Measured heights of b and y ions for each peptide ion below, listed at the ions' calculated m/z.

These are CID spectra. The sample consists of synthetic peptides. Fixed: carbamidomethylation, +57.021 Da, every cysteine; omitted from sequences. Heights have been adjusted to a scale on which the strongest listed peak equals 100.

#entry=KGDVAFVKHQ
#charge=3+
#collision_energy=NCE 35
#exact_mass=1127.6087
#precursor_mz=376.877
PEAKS
  147.076 : 20 [y1]
  256.153 : 12 [y4++]
  284.135 : 18 [y2]
  301.151 : 10 [b3]
  329.687 : 25 [y5++]
  359.200 : 22 [b7++]
  365.206 : 73 [y6++]
  400.219 : 10 [b4]
  412.230 : 20 [y3]
  414.740 : 22 [y7++]
  471.256 : 22 [b5]
  472.253 : 15 [y8++]
  491.777 : 52 [b9++]
  500.764 : 100 [y9++]
  511.299 : 30 [y4]
  618.325 : 10 [b6]
  658.367 : 15 [y5]
  717.393 : 2 [b7]
  845.488 : 5 [b8]
END

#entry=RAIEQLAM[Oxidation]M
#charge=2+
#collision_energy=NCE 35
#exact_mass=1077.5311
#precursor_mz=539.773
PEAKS
  228.146 : 3 [b2]
  297.094 : 49 [y2]
  299.669 : 1 [b5++]
  341.230 : 10 [b3]
  356.211 : 2 [b6++]
  368.131 : 20 [y3]
  391.730 : 23 [b7++]
  465.247 : 100 [b8++]
  470.272 : 11 [b4]
  481.215 : 15 [y4]
  598.331 : 14 [b5]
  609.273 : 8 [y5]
  711.415 : 34 [b6]
  738.316 : 14 [y6]
  782.452 : 78 [b7]
  851.400 : 7 [y7]
  929.487 : 27 [b8]
END

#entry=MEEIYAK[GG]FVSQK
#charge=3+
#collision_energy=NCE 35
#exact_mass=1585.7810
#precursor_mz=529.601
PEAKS
  231.140 : 2 [y4++]
  261.090 : 28 [b2]
  275.171 : 10 [y2]
  304.674 : 3 [y5++]
  362.203 : 34 [y3]
  390.133 : 16 [b3]
  425.743 : 21 [y6++]
  461.272 : 44 [y4]
  490.231 : 9 [b7++]
  503.217 : 24 [b4]
  542.793 : 19 [y8++]
  563.766 : 4 [b8++]
  599.335 : 24 [y9++]
  608.340 : 47 [y5]
  613.300 : 5 [b9++]
  656.816 : 4 [b10++]
  663.856 : 100 [y10++]
  666.280 : 23 [b5]
  720.845 : 10 [b11++]
  728.378 : 53 [y11++]
  737.317 : 25 [b6]
  850.478 : 6 [y6]
  921.515 : 4 [y7]
  979.455 : 2 [b7]
  1084.579 : 2 [y8]
  1126.524 : 1 [b8]
END

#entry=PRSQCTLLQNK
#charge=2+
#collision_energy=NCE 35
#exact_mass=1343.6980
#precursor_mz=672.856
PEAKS
  254.161 : 6 [b2]
  261.156 : 23 [y2]
  315.145 : 2 [b5++]
  341.193 : 2 [b3]
  358.719 : 2 [y6++]
  365.669 : 1 [b6++]
  389.214 : 8 [y3]
  422.211 : 10 [b7++]
  438.734 : 6 [y7++]
  469.252 : 14 [b4]
  478.753 : 7 [b8++]
  502.298 : 28 [y4]
  542.782 : 11 [b9++]
  546.279 : 1 [y9++]
  599.803 : 32 [b10++]
  615.382 : 13 [y5]
  624.330 : 14 [y10++]
  629.282 : 19 [b5]
  716.430 : 11 [y6]
  730.330 : 6 [b6]
  843.414 : 65 [b7]
  876.461 : 2 [y7]
  956.498 : 100 [b8]
  1004.519 : 2 [y8]
  1084.557 : 74 [b9]
  1091.551 : 9 [y9]
  1198.600 : 20 [b10]
END

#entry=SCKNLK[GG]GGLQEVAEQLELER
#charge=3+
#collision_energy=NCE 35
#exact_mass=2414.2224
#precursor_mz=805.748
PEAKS
  248.070 : 2 [b2]
  304.162 : 7 [y2]
  376.165 : 3 [b3]
  417.246 : 21 [y3]
  451.729 : 1 [b7++]
  480.240 : 1 [b8++]
  490.208 : 6 [b4]
  494.259 : 2 [y8++]
  536.782 : 5 [b9++]
  543.793 : 3 [y9++]
  546.288 : 35 [y4]
  600.811 : 13 [b10++]
  603.292 : 16 [b5]
  608.314 : 2 [y10++]
  659.372 : 39 [y5]
  665.333 : 37 [b11++]
  672.344 : 7 [y11++]
  714.867 : 61 [b12++]
  728.886 : 4 [y12++]
  750.385 : 35 [b13++]
  785.907 : 7 [y14++]
  787.431 : 47 [y6]
  814.907 : 6 [b14++]
  845.430 : 34 [b6]
  878.936 : 39 [b15++]
  902.451 : 7 [b7]
  906.976 : 7 [y15++]
  916.473 : 59 [y7]
  935.478 : 28 [b16++]
  959.473 : 5 [b8]
  963.518 : 4 [y16++]
  987.511 : 100 [y8]
  999.999 : 23 [b17++]
  1020.540 : 8 [y17++]
  1056.541 : 14 [b18++]
  1072.557 : 14 [b9]
  1084.587 : 6 [y18++]
  1086.579 : 35 [y9]
  1121.063 : 13 [b19++]
  1200.615 : 3 [b10]
  1215.622 : 18 [y10]
  1329.658 : 2 [b11]
  1343.680 : 6 [y11]
  1428.726 : 2 [b12]
  1499.763 : 1 [b13]
  1570.807 : 1 [y14]
END

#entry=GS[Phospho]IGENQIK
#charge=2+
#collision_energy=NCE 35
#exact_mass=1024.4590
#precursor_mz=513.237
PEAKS
  147.113 : 3 [y1]
  225.027 : 9 [b2]
  260.197 : 19 [y2]
  338.111 : 4 [b3]
  388.255 : 11 [y3]
  395.133 : 3 [b4]
  401.227 : 22 [y7++]
  484.726 : 12 [y8++]
  502.298 : 50 [y4]
  524.175 : 3 [b5]
  631.341 : 16 [y5]
  638.218 : 3 [b6]
  688.362 : 100 [y6]
  766.277 : 6 [b7]
  801.446 : 29 [y7]
  879.361 : 8 [b8]
END

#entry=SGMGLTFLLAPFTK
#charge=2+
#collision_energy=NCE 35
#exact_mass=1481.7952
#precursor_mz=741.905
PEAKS
  248.160 : 2 [y2]
  333.123 : 1 [b4]
  395.229 : 1 [y3]
  446.207 : 6 [b5]
  492.282 : 100 [y4]
  547.254 : 4 [b6]
  563.319 : 61 [y5]
  669.878 : 3 [y12++]
  676.403 : 27 [y6]
  694.323 : 5 [b7]
  698.389 : 1 [y13++]
  789.487 : 24 [y7]
  807.407 : 9 [b8]
  920.491 : 32 [b9]
  936.555 : 17 [y8]
  991.528 : 61 [b10]
  1037.603 : 28 [y9]
  1150.687 : 2 [y10]
  1207.708 : 4 [y11]
  1235.649 : 1 [b12]
  1336.697 : 4 [b13]
END

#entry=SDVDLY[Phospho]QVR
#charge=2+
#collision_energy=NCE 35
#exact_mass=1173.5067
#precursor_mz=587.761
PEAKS
  175.119 : 6 [y1]
  203.066 : 5 [b2]
  274.187 : 8 [y2]
  302.135 : 16 [b3]
  379.683 : 2 [y5++]
  402.246 : 13 [y3]
  417.162 : 19 [b4]
  437.197 : 7 [y6++]
  486.731 : 75 [y7++]
  530.246 : 35 [b5]
  544.245 : 4 [y8++]
  645.276 : 81 [y4]
  758.360 : 42 [y5]
  773.275 : 8 [b6]
  873.387 : 100 [y6]
  901.334 : 4 [b7]
  972.455 : 9 [y7]
  1000.402 : 18 [b8]
END

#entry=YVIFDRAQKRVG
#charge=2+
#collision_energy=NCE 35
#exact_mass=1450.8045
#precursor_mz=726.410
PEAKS
  263.139 : 14 [b2]
  331.209 : 5 [y3]
  376.223 : 7 [b3]
  407.754 : 100 [y7++]
  459.304 : 7 [y4]
  465.267 : 2 [y8++]
  538.802 : 4 [y9++]
  587.362 : 11 [y5]
  595.344 : 8 [y10++]
  638.318 : 4 [b5]
  639.359 : 18 [b10++]
  644.878 : 2 [y11++]
  658.399 : 18 [y6]
  688.893 : 13 [b11++]
  794.420 : 5 [b6]
  814.501 : 6 [y7]
  865.457 : 2 [b7]
  993.515 : 6 [b8]
  1121.610 : 7 [b9]
END

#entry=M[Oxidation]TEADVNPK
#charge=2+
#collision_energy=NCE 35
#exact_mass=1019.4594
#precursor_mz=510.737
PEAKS
  244.166 : 20 [y2]
  249.090 : 70 [b2]
  358.208 : 30 [y3]
  378.133 : 40 [b3]
  449.170 : 10 [b4]
  457.277 : 60 [y4]
  564.197 : 20 [b5]
  572.304 : 40 [y5]
  643.341 : 90 [y6]
  663.265 : 10 [b6]
  772.384 : 100 [y7]
  777.308 : 10 [b7]
END